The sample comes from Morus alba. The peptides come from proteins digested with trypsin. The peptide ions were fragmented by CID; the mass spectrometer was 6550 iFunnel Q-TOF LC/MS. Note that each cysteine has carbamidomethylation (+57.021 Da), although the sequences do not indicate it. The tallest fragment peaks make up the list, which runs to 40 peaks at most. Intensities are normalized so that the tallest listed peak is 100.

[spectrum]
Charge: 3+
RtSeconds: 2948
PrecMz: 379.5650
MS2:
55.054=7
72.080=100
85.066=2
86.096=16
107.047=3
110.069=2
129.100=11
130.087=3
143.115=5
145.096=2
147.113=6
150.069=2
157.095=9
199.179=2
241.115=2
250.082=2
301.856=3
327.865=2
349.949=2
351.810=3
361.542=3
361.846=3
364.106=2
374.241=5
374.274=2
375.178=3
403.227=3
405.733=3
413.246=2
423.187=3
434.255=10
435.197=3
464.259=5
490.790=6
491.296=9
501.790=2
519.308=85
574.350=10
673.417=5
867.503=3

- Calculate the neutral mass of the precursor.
  Take the m/z, subtract 1.00728, multiply what remains by 3, and you get 1135.673 Da.

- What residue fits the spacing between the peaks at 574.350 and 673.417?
  The spacing comes out at 99.067. That corresponds to valine (V), residue mass 99.068.

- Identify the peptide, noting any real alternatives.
  1. VGIGHVSIGGLK, confident

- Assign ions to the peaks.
  72.08: imm. V
86.10: imm. L/I
110.07: imm. H
129.10: a2
130.09: y1-NH3
147.11: y1
157.10: b2
374.24: y4
434.26: y9++
464.26: b5
490.79: y10++
519.31: y11++
574.35: y6
673.42: y7
867.50: y9

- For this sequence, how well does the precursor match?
  The error is +1.6 ppm, given a calculated m/z of 379.5644.